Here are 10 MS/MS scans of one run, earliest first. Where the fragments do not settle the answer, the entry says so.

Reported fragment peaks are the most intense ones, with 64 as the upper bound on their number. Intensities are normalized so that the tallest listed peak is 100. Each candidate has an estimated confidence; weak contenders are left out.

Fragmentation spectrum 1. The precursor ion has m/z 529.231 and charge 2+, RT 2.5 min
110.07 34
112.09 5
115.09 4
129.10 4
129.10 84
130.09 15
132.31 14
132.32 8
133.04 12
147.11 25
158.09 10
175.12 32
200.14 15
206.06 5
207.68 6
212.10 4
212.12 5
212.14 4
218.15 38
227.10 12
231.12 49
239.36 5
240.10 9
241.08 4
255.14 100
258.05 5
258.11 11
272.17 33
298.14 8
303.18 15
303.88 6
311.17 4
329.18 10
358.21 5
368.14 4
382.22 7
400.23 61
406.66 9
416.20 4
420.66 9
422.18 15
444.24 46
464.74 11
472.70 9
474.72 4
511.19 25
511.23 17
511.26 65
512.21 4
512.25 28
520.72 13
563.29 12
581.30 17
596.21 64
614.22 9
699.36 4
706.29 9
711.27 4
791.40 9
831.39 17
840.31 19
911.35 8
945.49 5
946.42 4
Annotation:
mz,ion
147.11,y1 +K
218.15,y2 +A
444.24,y4 +PE
581.30,y5 +H
614.22,b4
711.27,b5 +P
840.31,b6 +E
420.66,b6++
911.35,b7 +A
129.10,y1-H2O
130.09,y1-NH3
200.14,y2-H2O
329.18,y3-H2O
563.29,y5-H2O
596.21,b4-H2O
520.72,precursor-NH3++
298.14,int PEA
110.07,imm(H)
133.04,imm(C(cam))
Top hit: [Formyl]-C[Carbamidomethyl]C[Carbamidomethyl]KHPEAK [probable, 90%]
Mods: formylation on the N-terminus, carbamidomethylation on C1 and carbamidomethylation on C2

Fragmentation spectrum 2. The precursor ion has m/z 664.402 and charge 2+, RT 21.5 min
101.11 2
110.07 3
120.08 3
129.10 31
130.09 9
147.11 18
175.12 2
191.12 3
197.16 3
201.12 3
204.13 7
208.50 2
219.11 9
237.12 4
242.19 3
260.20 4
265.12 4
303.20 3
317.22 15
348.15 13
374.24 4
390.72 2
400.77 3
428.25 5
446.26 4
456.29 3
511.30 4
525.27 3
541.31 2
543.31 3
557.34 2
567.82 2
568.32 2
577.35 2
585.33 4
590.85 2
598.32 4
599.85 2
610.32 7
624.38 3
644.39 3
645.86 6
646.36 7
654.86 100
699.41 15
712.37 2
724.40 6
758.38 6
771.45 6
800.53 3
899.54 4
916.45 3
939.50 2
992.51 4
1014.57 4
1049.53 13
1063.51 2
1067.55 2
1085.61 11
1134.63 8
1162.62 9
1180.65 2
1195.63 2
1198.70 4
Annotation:
mz,ion
147.11,y1 +K
303.20,y3 +GV
374.24,y4 +A
511.30,y5 +H
624.38,y6 +I
771.45,y7 +F
899.54,y8 +K
1014.57,y9 +D
1085.61,y10 +A
543.31,y10++
1198.70,y11 +L
599.85,y11++
242.19,b2 +KL
428.25,b4 +AD
541.31,b10++
590.85,b11++ +V
129.10,y1-H2O
130.09,y1-NH3
101.11,a1
110.07,imm(H)
120.08,imm(F)
Top hit: KLADKFIHAGVK via the M+1 peak [confident, 99%]
Mods: none

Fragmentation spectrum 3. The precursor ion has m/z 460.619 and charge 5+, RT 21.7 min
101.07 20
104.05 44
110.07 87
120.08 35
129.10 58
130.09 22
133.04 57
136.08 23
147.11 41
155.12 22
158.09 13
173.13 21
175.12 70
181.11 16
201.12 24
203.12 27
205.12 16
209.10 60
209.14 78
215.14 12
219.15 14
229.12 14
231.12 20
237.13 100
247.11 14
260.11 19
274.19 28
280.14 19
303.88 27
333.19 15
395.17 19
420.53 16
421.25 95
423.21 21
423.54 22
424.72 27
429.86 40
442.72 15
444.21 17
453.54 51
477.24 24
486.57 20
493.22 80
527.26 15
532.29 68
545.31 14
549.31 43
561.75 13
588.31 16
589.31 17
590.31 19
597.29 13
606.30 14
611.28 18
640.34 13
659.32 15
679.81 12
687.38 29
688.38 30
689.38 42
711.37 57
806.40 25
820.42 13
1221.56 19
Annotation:
mz,ion
175.12,y1 +R
274.19,y2 +V
421.25,y3 +F
549.31,y4 +Q
237.13,b2 +HV
659.32,b6
429.86,b11+++
679.81,b12++ +A
453.54,b12+++
486.57,b13+++ +V
158.09,y1-NH3
532.29,y4-NH3
209.14,a2
101.07,imm(Q)
104.05,imm(M)
110.07,imm(H)
120.08,imm(F)
133.04,imm(C(cam))
Top hit: HVPTSHPPHHC[Carbamidomethyl]AVC[Carbamidomethyl]MQFVR via the M+2 peak [confident, 99%]
Mods: carbamidomethylation on C11 and carbamidomethylation on C14

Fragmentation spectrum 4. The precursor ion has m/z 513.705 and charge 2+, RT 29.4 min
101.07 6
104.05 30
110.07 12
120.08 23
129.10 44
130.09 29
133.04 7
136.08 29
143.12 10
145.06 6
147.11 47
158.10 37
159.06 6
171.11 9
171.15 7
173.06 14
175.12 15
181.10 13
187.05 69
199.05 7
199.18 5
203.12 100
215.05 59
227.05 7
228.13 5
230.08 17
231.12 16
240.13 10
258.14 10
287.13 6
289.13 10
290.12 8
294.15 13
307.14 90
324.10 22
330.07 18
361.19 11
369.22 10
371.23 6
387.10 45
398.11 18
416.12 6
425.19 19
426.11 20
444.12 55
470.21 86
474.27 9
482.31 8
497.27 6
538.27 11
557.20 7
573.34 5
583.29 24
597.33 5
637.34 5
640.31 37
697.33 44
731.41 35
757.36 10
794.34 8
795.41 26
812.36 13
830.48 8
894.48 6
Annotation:
mz,ion
147.11,y1 +K
307.14,y2 +C[Carbamidomethyl]
470.21,y3 +Y
583.29,y4 +L
640.31,y5 +G
697.33,y6 +G
812.36,y7 +D
215.05,b2 +C[Pyro-carbamidomethyl]A
330.07,b3 +D
387.10,b4 +G
444.12,b5 +G
557.20,b6 +L
129.10,y1-H2O
130.09,y1-NH3
289.13,y2-H2O
290.12,y2-NH3
794.34,y7-H2O
426.11,b5-H2O
187.05,a2
416.12,a5
143.12,int GL-CO
145.06,int DG-CO
171.11,int GL
173.06,int DG
228.13,int GGL
230.08,int DGG
324.10,int YC[Carbamidomethyl]
133.04,imm(C(cam))
136.08,imm(Y)
Top hit: C[Pyro-carbamidomethyl]ADGGLYC[Carbamidomethyl]K [likely, 75%]; else other [unlikely, 25%]

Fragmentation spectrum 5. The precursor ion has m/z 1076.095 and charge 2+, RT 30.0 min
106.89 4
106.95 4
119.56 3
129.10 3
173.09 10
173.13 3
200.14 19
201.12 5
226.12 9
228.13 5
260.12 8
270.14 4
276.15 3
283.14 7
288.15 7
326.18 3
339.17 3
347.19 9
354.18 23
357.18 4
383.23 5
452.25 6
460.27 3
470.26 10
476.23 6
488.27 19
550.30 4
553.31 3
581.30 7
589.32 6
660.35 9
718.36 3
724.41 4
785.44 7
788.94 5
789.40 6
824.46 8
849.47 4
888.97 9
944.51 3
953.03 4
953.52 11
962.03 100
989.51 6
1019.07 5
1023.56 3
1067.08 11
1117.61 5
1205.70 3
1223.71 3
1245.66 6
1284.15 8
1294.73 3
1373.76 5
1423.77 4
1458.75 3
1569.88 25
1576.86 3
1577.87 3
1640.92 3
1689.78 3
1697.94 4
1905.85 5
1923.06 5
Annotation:
mz,ion
276.15,y2 +EK
347.19,y3 +A
476.23,y4 +E
589.32,y5 +L
718.36,y6 +E
789.40,y7 +A
989.51,y9 +TV
1117.61,y10 +K
1245.66,y11 +Q
1373.76,y12 +K
1569.88,y14 +PV
785.44,y14++
1640.92,y15 +A
1697.94,y16 +G
849.47,y16++
1923.06,y18 +PQ
962.03,y18++
228.13,b2 +NI
581.30,b6
129.10,y1-H2O
550.30,y10-H2O++
953.03,y18-H2O++
953.52,y18-NH3++
200.14,a2
553.31,a6
1067.08,precursor-NH3++
173.13,int TV-CO
201.12,int TV
226.12,int PQ
283.14,int PQG
354.18,int PQGA
Top hit: NIPQGAPVKQKTVAELEAEK via the M+1 peak [confident, 99%]
Mods: none

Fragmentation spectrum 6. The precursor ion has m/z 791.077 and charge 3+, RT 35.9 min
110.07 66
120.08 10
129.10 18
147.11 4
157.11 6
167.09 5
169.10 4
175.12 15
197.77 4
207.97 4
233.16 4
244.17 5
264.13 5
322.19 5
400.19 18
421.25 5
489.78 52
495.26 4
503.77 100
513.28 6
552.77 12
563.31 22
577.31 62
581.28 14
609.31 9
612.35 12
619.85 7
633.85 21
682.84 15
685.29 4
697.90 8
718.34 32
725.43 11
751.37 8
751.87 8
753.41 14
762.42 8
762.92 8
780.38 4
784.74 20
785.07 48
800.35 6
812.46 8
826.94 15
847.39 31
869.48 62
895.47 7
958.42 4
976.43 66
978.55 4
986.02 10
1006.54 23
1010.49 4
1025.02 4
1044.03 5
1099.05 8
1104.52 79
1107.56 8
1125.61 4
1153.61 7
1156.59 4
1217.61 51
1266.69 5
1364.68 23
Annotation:
mz,ion
175.12,y1 +R
322.19,y2 +F
421.25,y3 +V
581.28,y4 +C[Carbamidomethyl]
718.34,y5 +H
847.39,y6 +E
976.43,y7 +E
1104.52,y8 +K
552.77,y8++
1217.61,y9 +I
609.31,y9++
1364.68,y10 +F
682.84,y10++
751.37,y11++ +H
986.02,y16++
1107.56,y18++ +QD
400.19,b3 +RQD
513.28,b4 +I
612.35,b5 +V
725.43,b6 +L
812.46,b7 +S
869.48,b8 +G
1006.54,b9 +H
503.77,b9++
1153.61,b10 +F
577.31,b10++
1266.69,b11 +I
633.85,b11++
697.90,b12++ +K
762.42,b13++ +E
826.94,b14++ +E
895.47,b15++ +H
1025.02,b17++ +C[Carbamidomethyl]V
157.11,y1-H2O
958.42,y7-H2O
1099.05,y18-NH3++
495.26,b4-H2O
753.41,b13-H2O++
978.55,a9
1125.61,a10
784.74,precursor-H2O+++
785.07,precursor-NH3+++
110.07,imm(H)
120.08,imm(F)
751.87,y11++ isotope
762.92,b13++ isotope
Top hit: RQDIVLSGHFIKEEHC[Carbamidomethyl]VFR via the M+1 peak [confident, 99%]
Mods: carbamidomethylation on C16

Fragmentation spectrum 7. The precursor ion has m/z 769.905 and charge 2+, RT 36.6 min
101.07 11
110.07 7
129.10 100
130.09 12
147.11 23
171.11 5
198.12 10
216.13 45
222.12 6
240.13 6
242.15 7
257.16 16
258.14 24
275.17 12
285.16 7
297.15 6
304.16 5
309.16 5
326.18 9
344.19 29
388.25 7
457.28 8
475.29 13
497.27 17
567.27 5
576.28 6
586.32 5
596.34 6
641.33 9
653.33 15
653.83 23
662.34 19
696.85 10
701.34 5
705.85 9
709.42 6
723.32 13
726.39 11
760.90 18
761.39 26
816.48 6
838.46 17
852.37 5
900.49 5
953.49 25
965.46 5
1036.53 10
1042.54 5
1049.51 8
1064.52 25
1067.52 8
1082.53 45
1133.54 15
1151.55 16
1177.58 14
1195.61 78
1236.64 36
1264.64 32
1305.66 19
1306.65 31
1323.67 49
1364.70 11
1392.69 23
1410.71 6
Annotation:
mz,ion
147.11,y1 +K
275.17,y2 +Q
388.25,y3 +L
475.29,y4 +S
838.46,y7 +E[Cation:Na]LV
953.49,y8 +D
1082.53,y9 +E
1195.61,y10 +L
1323.67,y11 +Q
662.34,y11++
726.39,y12++ +K
216.13,b2 +SK
344.19,b3 +Q
457.28,b4 +L
586.32,b5 +E
701.34,b6 +D
852.37,b7 +E[Cation:Na]
965.46,b8 +L
1064.52,b9 +V
1151.55,b10 +S
576.28,b10++
1264.64,b11 +L
1392.69,b12 +Q
696.85,b12++
129.10,y1-H2O
130.09,y1-NH3
257.16,y2-H2O
258.14,y2-NH3
1305.66,y11-H2O
1306.65,y11-NH3
653.33,y11-H2O++
653.83,y11-NH3++
198.12,b2-H2O
326.18,b3-H2O
1133.54,b10-H2O
567.27,b10-H2O++
1036.53,a9
1236.64,a11
1364.70,a12
760.90,precursor-H2O++
761.39,precursor-NH3++
242.15,int QL
101.07,imm(Q)
Top hit: SKQLEDELVSLQK, carrying a sodium ion in place of a proton (+21.982 Da) at an undetermined site [probable, 90%]

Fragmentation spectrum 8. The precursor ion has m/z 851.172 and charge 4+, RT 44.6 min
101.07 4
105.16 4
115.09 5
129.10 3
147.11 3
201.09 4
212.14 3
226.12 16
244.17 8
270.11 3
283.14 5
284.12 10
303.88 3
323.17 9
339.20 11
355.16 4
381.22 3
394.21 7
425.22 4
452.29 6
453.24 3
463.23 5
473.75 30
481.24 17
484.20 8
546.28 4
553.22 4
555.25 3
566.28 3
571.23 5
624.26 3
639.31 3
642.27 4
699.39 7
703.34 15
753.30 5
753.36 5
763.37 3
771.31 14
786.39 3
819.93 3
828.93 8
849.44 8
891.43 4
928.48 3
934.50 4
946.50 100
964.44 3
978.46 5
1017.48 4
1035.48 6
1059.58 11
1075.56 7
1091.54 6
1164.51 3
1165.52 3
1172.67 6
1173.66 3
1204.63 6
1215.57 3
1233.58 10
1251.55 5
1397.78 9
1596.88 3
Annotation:
mz,ion
147.11,y1 +K
244.17,y2 +P
381.22,y3 +H
639.31,y5 +EE
849.44,y7 +PI
425.22,y7++
946.50,y8 +P
473.75,y8++
1059.58,y9 +L
1172.67,y10 +L
1397.78,y12 +PQ
699.39,y12++
934.50,y18++
1075.56,y21++ +PGQ
201.09,b2 +EA
571.23,b6
642.27,b7 +A
771.31,b8 +E
1164.51,b12
1251.55,b13 +S
129.10,y1-H2O
928.48,y8-H2O
270.11,b3-H2O
553.22,b6-H2O
624.26,b7-H2O
753.30,b8-H2O
226.12,int PQ
283.14,int PGQ
284.12,int PAD
323.17,int PPQ
339.20,int PQL
355.16,int PADA
394.21,int PPQA
452.29,int PQLL
481.24,int PPQAS
484.20,int PADAE
566.28,int PPIEE
703.34,int PPIEEH
101.07,imm(Q)
1165.52,b12 isotope
Top hit: EASPADAEPPQASPGQGAGSPTPQLLPPIEEHPK via the M+1 peak [probable, 90%]
Mods: none

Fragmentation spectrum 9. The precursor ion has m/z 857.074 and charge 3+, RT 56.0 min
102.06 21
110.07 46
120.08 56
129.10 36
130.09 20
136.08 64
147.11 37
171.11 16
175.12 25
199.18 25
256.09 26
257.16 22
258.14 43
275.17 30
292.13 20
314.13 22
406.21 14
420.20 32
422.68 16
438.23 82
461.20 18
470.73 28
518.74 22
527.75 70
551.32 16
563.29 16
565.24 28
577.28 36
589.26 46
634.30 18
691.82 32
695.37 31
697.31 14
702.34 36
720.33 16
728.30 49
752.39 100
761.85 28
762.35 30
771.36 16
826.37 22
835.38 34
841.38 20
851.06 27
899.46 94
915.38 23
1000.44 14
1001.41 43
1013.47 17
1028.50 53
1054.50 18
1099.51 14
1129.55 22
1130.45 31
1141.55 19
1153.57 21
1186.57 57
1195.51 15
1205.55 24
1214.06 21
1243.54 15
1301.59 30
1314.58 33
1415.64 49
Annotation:
mz,ion
175.12,y1 +R
565.24,y4 +TC[Carbamidomethyl]E
728.30,y5 +Y
841.38,y6 +I
1001.41,y7 +C[Carbamidomethyl]
1130.45,y8 +E
1243.54,y9 +L
1314.58,y10 +A
1141.55,b10
199.18,a2
851.06,precursor-NH3+++
102.06,imm(E)
136.08,imm(Y)
Top hit: IIPDQDQLM[Oxidation]AIALEC[Carbamidomethyl]IYTC[Carbamidomethyl]ER via the M+1 peak [probable, 85%]; else other [unlikely, 15%]
Mods: oxidation on M9, carbamidomethylation on C15 and carbamidomethylation on C19

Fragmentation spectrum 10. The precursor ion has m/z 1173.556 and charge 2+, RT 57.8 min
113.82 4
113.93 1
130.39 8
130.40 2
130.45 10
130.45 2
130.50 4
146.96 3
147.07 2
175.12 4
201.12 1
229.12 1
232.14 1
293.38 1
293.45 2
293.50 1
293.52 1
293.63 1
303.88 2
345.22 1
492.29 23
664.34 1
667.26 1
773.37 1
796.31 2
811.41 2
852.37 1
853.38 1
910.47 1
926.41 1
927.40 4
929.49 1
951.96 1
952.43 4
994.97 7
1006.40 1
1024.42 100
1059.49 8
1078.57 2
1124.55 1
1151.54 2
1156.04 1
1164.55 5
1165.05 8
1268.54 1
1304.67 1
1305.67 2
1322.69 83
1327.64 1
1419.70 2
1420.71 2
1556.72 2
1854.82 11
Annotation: no assignments
Top hit: none found

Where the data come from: Species sampled: Homo sapiens. Deep label-free proteomics of cardiac biopsies taken during mitral valve surgery from patients with mitral valve regurgitation and dilated left atrium but no atrial fibrillation, comparing right atrium, left atrium and left ventricle. These runs cover only right atrial biopsies from three individuals, each pre-fractionated into 12 high-pH fractions. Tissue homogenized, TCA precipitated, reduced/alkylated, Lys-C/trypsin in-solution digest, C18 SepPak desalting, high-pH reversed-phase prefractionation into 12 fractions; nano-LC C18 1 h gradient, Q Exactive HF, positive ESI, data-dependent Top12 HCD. Sample details: material: right atrium biopsy; clinical group: mitral valve regurgitation; fraction: 2. Protein digestion was performed with trypsin. Dissociation method: HCD.